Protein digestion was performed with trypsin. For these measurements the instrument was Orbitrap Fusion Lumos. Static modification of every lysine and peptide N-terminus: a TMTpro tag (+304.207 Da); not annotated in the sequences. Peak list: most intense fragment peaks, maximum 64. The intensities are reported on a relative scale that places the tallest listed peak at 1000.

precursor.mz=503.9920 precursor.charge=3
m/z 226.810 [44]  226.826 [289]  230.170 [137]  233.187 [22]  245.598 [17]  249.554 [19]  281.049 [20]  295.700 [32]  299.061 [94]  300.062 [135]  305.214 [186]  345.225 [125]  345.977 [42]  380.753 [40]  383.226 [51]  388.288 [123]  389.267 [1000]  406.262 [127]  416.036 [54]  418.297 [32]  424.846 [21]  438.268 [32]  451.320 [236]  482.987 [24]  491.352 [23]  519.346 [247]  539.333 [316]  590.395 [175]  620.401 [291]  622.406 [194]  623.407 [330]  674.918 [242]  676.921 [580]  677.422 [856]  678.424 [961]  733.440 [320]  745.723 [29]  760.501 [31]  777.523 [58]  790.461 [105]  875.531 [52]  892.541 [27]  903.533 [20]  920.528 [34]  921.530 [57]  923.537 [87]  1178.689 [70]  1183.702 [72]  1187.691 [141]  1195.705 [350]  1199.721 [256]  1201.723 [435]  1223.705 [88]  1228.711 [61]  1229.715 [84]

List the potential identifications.
TLVDGIRK, 0.99

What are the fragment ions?
295.700: y2-NH3(2+)
305.214: whole tag
380.753: y4-NH3(2+)
389.267: y4(2+)
406.262: b1
438.268: y5-NH3(2+)
451.320: y1
491.352: a2
519.346: b2
590.395: y2-NH3
733.440: b4
760.501: y4-NH3
777.523: y4
790.461: b5
875.531: y5-NH3
892.541: y5

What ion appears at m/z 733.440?
m/z 733.440 represents b4, namely the first 4 residues (TLVD), charge 1+.